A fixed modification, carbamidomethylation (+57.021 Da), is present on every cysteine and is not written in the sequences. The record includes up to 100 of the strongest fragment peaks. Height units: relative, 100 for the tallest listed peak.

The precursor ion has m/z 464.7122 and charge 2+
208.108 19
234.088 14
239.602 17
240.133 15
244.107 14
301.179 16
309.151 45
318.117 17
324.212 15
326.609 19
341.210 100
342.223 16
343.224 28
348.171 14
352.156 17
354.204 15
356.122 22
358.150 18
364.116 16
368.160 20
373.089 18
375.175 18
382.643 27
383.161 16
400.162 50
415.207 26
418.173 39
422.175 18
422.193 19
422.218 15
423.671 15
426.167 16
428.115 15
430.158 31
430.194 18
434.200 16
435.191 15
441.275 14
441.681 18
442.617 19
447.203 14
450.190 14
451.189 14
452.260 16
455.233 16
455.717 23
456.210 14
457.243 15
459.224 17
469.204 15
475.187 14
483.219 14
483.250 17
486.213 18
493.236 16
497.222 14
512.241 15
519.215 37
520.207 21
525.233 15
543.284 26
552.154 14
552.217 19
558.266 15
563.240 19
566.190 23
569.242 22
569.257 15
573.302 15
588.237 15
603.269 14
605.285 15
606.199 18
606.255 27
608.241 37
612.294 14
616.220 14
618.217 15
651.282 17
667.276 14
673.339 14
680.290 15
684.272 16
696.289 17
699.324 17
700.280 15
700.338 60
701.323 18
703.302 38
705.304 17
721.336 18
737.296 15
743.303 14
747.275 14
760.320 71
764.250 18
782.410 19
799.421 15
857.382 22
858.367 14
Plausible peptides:
1. APGPSTCQ(-nh3)K (low)
Identified fragments: 208.108: b3-H2O, 240.133: y2-H2O, 352.156: y6²⁺, 400.162: y3-H2O, 418.173: y3, 455.717: p-H2O²⁺, 493.236: b6-H2O, 519.215: y4, 588.237: y5-H2O, 606.255: y5, 703.302: y6, 743.303: y7-NH3, 760.320: y7, 857.382: y8

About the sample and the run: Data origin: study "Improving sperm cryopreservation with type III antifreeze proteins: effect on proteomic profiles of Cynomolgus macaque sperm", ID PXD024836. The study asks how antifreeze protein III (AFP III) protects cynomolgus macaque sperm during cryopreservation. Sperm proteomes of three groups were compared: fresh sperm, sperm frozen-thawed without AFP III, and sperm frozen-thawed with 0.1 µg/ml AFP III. The sample: organism: Macaca fascicularis; material: sperm. Digested with trypsin. The mass spectrometer used for acquisition was timsTOF Pro.